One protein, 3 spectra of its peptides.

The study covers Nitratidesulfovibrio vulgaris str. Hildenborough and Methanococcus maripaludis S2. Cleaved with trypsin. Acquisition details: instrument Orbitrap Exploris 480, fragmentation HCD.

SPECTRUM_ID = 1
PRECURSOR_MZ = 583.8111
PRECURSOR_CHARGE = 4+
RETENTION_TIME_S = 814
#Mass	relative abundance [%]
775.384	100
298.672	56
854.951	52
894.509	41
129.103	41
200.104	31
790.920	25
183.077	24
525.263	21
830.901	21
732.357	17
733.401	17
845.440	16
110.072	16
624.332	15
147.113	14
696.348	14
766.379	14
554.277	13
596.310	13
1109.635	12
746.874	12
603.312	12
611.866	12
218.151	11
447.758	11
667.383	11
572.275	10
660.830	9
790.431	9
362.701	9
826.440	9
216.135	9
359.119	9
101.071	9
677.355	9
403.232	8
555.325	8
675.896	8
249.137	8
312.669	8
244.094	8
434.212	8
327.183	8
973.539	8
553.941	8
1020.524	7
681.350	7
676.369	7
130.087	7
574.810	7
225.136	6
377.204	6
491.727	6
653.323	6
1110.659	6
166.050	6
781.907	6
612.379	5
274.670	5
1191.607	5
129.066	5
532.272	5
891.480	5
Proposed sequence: HKGMAVGADDQISKPEVTHLAK
Conf.: 99%
Other possibilities: none close
Marked peaks: 147.113 is y1, 218.151 is y2, 894.509 is y8, 447.758 is y8 2+, 1109.635 is y10, 555.325 is y10 2+, 611.866 is y11 2+, 675.896 is y12 2+, 733.401 is y13 2+, 790.920 is y14 2+, 826.440 is y15 2+, 854.951 is y16 2+, 525.263 is b5, 624.332 is b6, 312.669 is b6 2+, 681.350 is b7, 434.212 is b9 2+, 491.727 is b10 2+, 129.103 is y1-H2O, 130.087 is y1-NH3, 667.383 is y12-NH3 2+, 249.137 is b2-NH3, 244.094 is internal GAD, 359.119 is internal DDQ, 101.071 is imm. Q, 110.072 is imm. H
Further peaks fit a co-eluting peptide: AQGTAESMKIEAEGQAK/3 at m/z 583.62, with 200.104 is b2, 403.232 is y4, 532.272 is y5, 603.312 is y6, 732.357 is y7, 845.440 is y8, 973.539 is y9, 1191.607 is y11

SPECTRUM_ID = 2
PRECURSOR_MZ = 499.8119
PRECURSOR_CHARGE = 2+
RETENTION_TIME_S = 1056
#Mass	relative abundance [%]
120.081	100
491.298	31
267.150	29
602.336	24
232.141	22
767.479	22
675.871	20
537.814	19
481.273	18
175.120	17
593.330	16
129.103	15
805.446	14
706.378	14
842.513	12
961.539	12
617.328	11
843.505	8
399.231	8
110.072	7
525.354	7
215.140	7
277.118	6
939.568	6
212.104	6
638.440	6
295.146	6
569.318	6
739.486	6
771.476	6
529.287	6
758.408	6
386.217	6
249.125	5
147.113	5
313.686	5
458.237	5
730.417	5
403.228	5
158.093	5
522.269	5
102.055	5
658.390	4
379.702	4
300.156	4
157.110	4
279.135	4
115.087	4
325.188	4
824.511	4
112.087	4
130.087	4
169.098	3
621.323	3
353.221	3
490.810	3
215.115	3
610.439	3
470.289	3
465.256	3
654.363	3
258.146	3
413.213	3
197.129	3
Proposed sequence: RALALIEGR
Conf.: 99%
Other possibilities: none close
Marked peaks: 175.120 is y1, 232.141 is y2, 658.390 is y6, 771.476 is y7, 842.513 is y8, 525.354 is b5, 638.440 is b6, 767.479 is b7, 157.110 is y1-H2O, 158.093 is y1-NH3, 215.115 is y2-NH3, 610.439 is a6, 739.486 is a7, 490.810 is p-H2O 2+, 491.298 is p-NH3 2+, 300.156 is internal IEG, 102.055 is imm. E, 112.087 is imm. R-NH3
Further peaks fit a co-eluting peptide: FFELGVVHRHEK/3 at m/z 499.94, with 147.113 is y1, 295.146 is b2, 413.213 is y3, 569.318 is y4, 706.378 is y5, 805.446 is y6, 961.539 is y8

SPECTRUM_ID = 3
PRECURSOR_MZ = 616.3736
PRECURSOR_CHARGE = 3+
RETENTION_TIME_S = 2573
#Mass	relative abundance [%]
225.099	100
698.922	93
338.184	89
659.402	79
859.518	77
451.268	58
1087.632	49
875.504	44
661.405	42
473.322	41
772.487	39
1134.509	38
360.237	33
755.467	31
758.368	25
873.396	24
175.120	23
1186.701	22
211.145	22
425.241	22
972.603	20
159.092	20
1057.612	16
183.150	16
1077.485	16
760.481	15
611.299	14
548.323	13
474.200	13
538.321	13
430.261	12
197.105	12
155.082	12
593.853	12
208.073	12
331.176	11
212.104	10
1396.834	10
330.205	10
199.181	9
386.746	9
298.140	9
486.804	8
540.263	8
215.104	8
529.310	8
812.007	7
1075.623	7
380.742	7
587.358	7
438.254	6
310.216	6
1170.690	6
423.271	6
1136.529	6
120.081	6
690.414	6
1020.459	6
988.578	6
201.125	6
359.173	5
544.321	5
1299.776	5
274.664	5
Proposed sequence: SHIIPLVDLSLWLGKR
Conf.: 99%
Other possibilities: none close
Marked peaks: 175.120 is y1, 360.237 is y3, 473.322 is y4, 659.402 is y5, 330.205 is y5 2+, 772.487 is y6, 386.746 is y6 2+, 859.518 is y7, 430.261 is y7 2+, 972.603 is y8, 486.804 is y8 2+, 1087.632 is y9, 544.321 is y9 2+, 1186.701 is y10, 593.853 is y10 2+, 1299.776 is y11, 1396.834 is y12, 698.922 is y12 2+, 755.467 is y13 2+, 812.007 is y14 2+, 587.358 is y15 3+, 225.099 is b2, 338.184 is b3, 451.268 is b4, 548.323 is b5, 274.664 is b5 2+, 661.405 is b6, 760.481 is b7, 380.742 is b7 2+, 875.504 is b8, 438.254 is b8 2+, 988.578 is b9, 1075.623 is b10, 690.414 is y12-NH3 2+, 1057.612 is b10-H2O, 529.310 is b10-H2O 2+, 1170.690 is b11-H2O, 197.105 is a2, 423.271 is a4, 183.150 is internal IP-CO, 201.125 is internal LS, 211.145 is internal IP, 215.104 is internal VD, 310.216 is internal PLV, 425.241 is internal PLVD, 159.092 is imm. W

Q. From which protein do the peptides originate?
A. Chemotaxis protein CheV (cheV-1, Q72G07, Nitratidesulfovibrio vulgaris).

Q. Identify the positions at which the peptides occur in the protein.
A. SHIIPLVDLSLWLGKR (73-88), HKGMAVGADDQISKPEVTHLAK (286-307), RALALIEGR (308-316).

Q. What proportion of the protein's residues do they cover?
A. The coverage comes to 47 of 317 residues, or 15%.